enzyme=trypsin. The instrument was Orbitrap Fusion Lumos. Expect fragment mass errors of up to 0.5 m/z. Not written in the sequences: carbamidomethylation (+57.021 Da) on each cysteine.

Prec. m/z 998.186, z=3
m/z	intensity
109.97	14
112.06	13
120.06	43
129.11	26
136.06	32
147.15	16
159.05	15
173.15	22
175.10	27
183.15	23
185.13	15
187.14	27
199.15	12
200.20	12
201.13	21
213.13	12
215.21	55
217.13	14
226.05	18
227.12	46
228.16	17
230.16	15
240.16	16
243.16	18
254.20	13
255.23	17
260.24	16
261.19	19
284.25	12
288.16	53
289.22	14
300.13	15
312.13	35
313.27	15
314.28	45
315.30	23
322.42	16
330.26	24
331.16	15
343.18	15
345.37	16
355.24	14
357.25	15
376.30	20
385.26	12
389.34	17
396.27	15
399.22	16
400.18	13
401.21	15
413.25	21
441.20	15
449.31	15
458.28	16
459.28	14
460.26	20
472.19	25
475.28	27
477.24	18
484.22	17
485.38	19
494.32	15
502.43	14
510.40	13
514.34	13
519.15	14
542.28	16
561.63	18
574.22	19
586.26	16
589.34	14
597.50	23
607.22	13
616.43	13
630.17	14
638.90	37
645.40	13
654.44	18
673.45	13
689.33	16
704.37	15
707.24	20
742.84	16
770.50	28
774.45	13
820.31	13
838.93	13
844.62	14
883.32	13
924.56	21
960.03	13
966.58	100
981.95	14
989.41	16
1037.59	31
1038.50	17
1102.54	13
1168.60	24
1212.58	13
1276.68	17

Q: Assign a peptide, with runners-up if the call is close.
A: TLVYPANM(ox)TDSSTQLSVMAPVGAALLGLR
Conf.: 90%
Other contenders: TLVYPANMTDSSTQLSVM(ox)APVGAALLGLR (5%)

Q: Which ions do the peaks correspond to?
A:
966.58 y10
215.21 b2
288.16 y2
314.28 b3
136.06 imm(Y)
1037.59 y11
770.50 y8
187.14 a2
175.10 y1
1168.60 y12
574.22 b5
477.24 b4
1038.50 y11 isotope
989.41 b9-H2O
458.28 y4
645.40 b6